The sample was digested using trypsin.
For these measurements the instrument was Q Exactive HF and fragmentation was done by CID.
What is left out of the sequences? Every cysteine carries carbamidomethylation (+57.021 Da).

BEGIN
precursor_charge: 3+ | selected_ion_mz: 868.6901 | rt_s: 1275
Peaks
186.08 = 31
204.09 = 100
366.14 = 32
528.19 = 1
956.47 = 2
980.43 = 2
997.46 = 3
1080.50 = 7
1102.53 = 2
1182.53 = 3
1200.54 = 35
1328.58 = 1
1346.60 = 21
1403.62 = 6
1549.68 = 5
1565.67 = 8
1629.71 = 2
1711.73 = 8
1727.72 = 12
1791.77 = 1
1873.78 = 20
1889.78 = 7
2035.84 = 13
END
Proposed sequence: no confident match
Precursor neutral mass: 2603.048 Da